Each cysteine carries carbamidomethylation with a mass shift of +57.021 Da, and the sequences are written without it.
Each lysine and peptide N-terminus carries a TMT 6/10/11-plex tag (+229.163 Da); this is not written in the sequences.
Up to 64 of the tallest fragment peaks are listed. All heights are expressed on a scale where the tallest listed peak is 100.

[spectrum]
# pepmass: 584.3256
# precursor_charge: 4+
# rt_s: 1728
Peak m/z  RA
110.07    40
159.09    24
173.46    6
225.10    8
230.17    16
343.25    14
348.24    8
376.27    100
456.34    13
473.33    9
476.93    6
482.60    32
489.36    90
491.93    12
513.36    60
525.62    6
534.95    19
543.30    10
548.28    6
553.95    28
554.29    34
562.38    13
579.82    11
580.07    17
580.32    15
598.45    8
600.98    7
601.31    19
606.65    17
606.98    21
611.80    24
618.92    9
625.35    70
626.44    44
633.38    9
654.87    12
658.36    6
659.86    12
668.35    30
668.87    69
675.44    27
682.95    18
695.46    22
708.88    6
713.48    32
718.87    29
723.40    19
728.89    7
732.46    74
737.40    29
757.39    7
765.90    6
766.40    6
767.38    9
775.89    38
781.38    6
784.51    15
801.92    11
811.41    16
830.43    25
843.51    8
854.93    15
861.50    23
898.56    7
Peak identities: 376.27 -> y1, 489.36 -> y2, 675.44 -> y3, 732.46 -> y4, 861.50 -> y5, 543.30 -> y7++, 611.80 -> y8++, 668.35 -> y9++, 718.87 -> y10++, 775.89 -> y11++, 811.41 -> y12++, 854.93 -> y13++, 343.25 -> b1, 456.34 -> b2, 513.36 -> b3, 626.44 -> b4, 713.48 -> b5, 784.51 -> b6, 898.56 -> b7, 737.40 -> b12++, 801.92 -> b13++, 830.43 -> b14++, 767.38 -> y11-NH3++, 695.46 -> b5-H2O, 728.89 -> b12-NH3++, 598.45 -> a4, 579.82 -> precursor-H2O++++, 580.07 -> precursor-NH3++++, 225.10 -> int(SH), 110.07 -> imm. H, 159.09 -> imm. W, 230.17 -> tag ion, 580.32 -> precursor-NH3++++ M+1
Ranking: {"LIGLSANTLDSHEGWIK, carrying a sodium ion in place of a proton (+21.982 Da) at an undetermined site": 0.90}
Observed mass: 2333.273 Da

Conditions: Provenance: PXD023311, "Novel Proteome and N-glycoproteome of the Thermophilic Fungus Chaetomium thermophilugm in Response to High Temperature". Organism: Thermochaetoides thermophila. Sample details: strain: CGMCC 3.17990; material: mycelium; medium: CCM medium; time: 3 days growth; temperature: 30, 50 and 55 °C mixed in one TMT set; fraction: 12. Peptides were produced with trypsin as the protease. The mass spectrometer used was Q Exactive Plus, with HCD as the fragmentation method.